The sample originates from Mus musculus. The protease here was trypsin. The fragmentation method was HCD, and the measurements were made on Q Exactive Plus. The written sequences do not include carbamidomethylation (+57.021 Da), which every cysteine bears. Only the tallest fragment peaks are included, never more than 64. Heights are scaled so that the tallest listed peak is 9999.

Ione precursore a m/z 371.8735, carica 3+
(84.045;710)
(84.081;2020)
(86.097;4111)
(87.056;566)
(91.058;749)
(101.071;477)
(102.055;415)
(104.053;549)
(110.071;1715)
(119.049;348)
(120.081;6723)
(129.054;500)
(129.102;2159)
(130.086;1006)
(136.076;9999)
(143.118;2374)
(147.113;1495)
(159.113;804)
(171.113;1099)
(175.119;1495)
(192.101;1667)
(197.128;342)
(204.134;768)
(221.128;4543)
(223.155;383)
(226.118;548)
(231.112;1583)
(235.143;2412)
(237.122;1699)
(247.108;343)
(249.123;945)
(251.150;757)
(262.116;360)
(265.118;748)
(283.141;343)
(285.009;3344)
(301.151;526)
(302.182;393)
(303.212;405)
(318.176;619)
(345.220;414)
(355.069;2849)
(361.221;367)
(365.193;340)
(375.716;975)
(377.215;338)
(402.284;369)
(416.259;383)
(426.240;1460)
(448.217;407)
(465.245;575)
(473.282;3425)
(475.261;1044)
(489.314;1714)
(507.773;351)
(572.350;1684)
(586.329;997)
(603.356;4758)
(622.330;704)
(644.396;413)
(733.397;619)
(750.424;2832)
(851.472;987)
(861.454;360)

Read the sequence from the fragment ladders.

Since the precursor at m/z 371.8735 has charge 3+, its neutral mass is 1112.599 Da.

y ladder from the C-terminus, baseline water + proton = 19.018:
y1 147.113: +128.095 = K
y2 303.212: +156.099 = R
y3 402.284: +99.072 = V
y4 489.314: +87.030 = S
y5 603.356: +114.042 = N
y6 750.424: +147.068 = F
y7 851.472: +101.048 = T
Remainder from the last y ion to MH+: 262.13 = a mass that would fit V + Y

These singly charged ions give only part of the sequence: <gap 262.13>TFNSVRK.

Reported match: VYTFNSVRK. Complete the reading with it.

VY accounts for the 262.13 gap (calc. 262.132).
Its calculated mass is 1112.598 Da, and the precursor gives 1112.599.

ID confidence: secure, 99%
Matched peaks: 84.081 immonium K-NH3; 87.056 immonium N; 120.081 immonium F; 129.102 y1-H2O; 130.086 y1-NH3; 136.076 immonium Y; 147.113 y1; 221.128 internal TF-CO; 231.112 internal TF-H2O; 235.143 a2; 237.122 internal YT-CO; 247.108 internal YT-H2O; 249.123 internal TF; 262.116 internal FN; 265.118 internal YT; 283.141 internal NSV-H2O; 301.151 internal NSV; 302.182 y5^2; 303.212 y2; 375.716 y6^2; 402.284 y3; 426.240 y7^2; 448.217 internal FNSV; 489.314 y4; 507.773 y8^2; 586.329 y5-NH3; 603.356 y5; 733.397 y6-NH3; 750.424 y6; 851.472 y7